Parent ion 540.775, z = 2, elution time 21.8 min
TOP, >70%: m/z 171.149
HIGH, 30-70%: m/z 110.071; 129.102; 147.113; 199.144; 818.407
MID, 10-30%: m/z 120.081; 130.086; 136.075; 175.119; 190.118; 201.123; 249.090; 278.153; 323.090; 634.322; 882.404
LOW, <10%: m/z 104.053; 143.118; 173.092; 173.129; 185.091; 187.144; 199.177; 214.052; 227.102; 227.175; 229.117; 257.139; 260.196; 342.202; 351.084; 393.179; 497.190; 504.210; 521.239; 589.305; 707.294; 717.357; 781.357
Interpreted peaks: 147.113 -> y1, 278.153 -> y2, 393.179 -> y3, 521.239 -> y4, 634.322 -> y5, 781.357 -> y6, 882.404 -> y7, 199.144 -> b2, 129.102 -> y1-H2O, 130.086 -> y1-NH3, 504.210 -> y4-NH3, 717.357 -> y6-CH4SO, 818.407 -> y7-CH4SO, 171.149 -> a2, 173.129 -> VT-CO internal, 201.123 -> VT internal, 249.090 -> TM[+15.9949] internal, 104.053 -> M immonium
Top hit: VVTM[+15.9949]LQDMK
Assignment confidence: high, 99%
Modifications: oxidation on M4
Formula: C45H81N11O15S2
Share of listed intensity explained: 65%
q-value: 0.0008
Protein match: Uncharacterized protein (PCOR1329_LOCUS78431, A0ABN9XSH0)
Location: 36-44
Precursor neutral mass: 1079.535 Da
Order not fixed by the main ion series: none

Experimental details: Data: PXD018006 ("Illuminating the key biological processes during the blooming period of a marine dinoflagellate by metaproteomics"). The sample originates from Prorocentrum donghaiense. The sample: material: cells (field phytoplankton); setting: coastal sea, dinoflagellate bloom area; extract: tryptic peptides, high-pH reversed-phase fraction. Peptides were produced with trypsin as the protease. For these measurements the instrument was Q Exactive HF and fragmentation was done by HCD.